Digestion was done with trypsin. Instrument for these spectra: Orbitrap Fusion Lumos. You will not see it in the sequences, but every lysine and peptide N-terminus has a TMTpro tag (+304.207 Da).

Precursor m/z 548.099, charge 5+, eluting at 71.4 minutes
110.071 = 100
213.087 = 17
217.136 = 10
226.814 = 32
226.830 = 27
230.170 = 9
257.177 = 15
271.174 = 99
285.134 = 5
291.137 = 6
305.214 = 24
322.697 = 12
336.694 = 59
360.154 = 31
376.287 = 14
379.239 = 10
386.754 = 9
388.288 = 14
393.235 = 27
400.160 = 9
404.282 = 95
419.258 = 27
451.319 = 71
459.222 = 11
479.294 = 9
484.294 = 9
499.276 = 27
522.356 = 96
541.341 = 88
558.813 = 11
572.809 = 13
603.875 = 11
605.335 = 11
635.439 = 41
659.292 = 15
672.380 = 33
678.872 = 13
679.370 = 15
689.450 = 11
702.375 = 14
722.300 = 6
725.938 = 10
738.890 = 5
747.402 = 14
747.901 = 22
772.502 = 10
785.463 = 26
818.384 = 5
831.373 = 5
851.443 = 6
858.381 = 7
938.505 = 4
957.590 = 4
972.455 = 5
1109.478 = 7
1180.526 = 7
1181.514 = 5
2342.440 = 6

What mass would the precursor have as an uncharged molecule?
2735.459 Da = 5 × (m/z − 1.00728).

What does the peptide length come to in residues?
Number of residues: 18.

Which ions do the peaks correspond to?
451.319 is y1 +K; 522.356 is y2 +A; 635.439 is y3 +I; 772.502 is y4 +H; 386.754 is y4++; 479.294 is y6++ +NA; 605.335 is y8++ +N[Deamidated]H; 678.872 is y9++ +F; 747.402 is y10++ +H; 404.282 is b1 +V; 541.341 is b2 +H; 271.174 is b2++; 672.380 is b3 +M; 336.694 is b3++; 785.463 is b4 +L; 393.235 is b4++; 499.276 is b6++ +PD; 572.809 is b7++ +F; 738.890 is y10-NH3++; 376.287 is a1; 213.087 is int PD; 285.134 is int HF; 360.154 is int PDF; 400.160 is int HFN[Deamidated]; 459.222 is int PDFV; 110.071 is imm H; 305.214 is cleaved tag; 679.370 is y9++ M+1; 747.901 is y10++ M+1

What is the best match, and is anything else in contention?
VHMLPDFVHFN[Deamidated]HNAHIAK
ID confidence: 95%
Lower-ranked matches: none found

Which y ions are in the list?
y1, y2, y3, y4, y6, y8, y9 and y10.

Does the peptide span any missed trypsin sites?
No missed sites.

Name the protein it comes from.
Cytochrome c3 (Bd1607, Q6MMM0), residues 116 to 133.

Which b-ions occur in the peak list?
b1, b2, b3, b4, b6 and b7.